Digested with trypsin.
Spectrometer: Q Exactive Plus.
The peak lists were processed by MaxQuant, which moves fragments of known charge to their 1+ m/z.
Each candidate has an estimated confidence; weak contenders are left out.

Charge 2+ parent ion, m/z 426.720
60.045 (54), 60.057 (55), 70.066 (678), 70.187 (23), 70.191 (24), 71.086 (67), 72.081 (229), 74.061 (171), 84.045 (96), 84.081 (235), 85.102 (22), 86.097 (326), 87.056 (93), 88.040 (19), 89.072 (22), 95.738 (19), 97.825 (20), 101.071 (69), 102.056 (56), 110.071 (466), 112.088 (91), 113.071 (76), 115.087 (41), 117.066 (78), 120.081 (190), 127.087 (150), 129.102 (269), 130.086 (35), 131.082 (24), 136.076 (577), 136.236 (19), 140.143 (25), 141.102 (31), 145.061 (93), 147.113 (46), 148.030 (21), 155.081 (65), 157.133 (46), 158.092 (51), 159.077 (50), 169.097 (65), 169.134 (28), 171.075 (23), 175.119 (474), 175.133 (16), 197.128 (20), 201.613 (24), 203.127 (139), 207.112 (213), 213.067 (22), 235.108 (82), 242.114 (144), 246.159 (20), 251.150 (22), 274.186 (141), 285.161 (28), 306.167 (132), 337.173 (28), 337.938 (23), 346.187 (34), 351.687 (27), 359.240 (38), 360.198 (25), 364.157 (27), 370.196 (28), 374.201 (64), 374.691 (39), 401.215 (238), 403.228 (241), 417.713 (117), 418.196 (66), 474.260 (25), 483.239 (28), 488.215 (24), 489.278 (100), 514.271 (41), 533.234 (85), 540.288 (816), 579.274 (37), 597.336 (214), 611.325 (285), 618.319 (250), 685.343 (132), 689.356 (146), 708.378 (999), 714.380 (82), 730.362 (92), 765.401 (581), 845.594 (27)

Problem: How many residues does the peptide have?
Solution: A total of 8 residues.

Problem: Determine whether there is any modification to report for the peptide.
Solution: No, none to report.

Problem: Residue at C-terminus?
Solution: Arginine, i.e. R.

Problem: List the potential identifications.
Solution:
- SGPAHEVR 0.99

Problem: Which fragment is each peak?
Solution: a1 (60.045), P immonium (70.066), V immonium (72.081), E-H2O immonium (84.045), E immonium (102.056), H immonium (110.071), R-NH3 immonium (112.088), a2 (117.066), internal GP-CO (127.087), internal PA-CO (141.102), b2 (145.061), internal GP (155.081), y1-NH3 (158.092), internal PA (169.097), y1 (175.119), b3 (242.114), y2 (274.186), y5++ (306.167), y7-H2O++ (374.201), y7-NH3++ (374.691), y3 (403.228), p-H2O++ (417.713), y4 (540.288), y5 (611.325), y6 (708.378), y7 (765.401)

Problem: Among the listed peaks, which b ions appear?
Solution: b2 and b3.

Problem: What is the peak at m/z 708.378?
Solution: The peak at m/z 708.378 is y6: the last 6 residues (PAHEVR), charge 1+.

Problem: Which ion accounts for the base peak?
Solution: m/z 708.378: y6, the last 6 residues (PAHEVR), charge 1+.